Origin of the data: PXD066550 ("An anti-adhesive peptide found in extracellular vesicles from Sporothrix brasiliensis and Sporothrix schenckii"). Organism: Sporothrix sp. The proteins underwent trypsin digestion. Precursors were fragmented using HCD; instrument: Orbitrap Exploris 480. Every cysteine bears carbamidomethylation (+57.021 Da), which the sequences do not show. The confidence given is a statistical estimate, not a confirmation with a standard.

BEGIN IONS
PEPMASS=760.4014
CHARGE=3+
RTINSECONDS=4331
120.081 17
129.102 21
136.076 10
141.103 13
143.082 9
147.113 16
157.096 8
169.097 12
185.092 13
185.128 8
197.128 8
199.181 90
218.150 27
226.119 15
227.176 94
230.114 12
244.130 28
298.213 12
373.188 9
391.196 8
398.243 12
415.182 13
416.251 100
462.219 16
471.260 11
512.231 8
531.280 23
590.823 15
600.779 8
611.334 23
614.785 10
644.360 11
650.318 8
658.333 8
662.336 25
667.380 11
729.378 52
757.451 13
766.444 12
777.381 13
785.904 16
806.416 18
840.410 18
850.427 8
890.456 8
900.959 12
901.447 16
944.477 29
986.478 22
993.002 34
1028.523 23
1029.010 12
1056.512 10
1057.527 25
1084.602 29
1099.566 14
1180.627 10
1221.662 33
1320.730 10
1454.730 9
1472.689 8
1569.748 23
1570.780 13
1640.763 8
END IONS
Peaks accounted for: {"y1": 147.113, "y2": 218.150, "y4": 462.219, "y7": 729.378, "y9": 986.478, "y10": 1099.566, "b2": 244.130, "b4": 471.260, "b6": 667.380, "b7": 766.444, "b12": 1180.627, "b12^2": 590.823, "y1-H2O": 129.102, "y8-NH3": 840.410, "b2-H2O": 226.119, "int SAA": 230.114, "int AVED": 415.182}
Best match: KDNLPVVSAANALEQPAVEDAK
Certainty: 90%
Other candidates: none
Modifications: none
Formula: C98H163N27O35
Calculated monoisotopic mass: 2278.1805 Da
Explained intensity: 25%
Source protein: Adenyl-nucleotide exchange factor sse1 (SSE1, A0ABP0DL74)
Location: 549-570
Precursor neutral mass: 2278.182 Da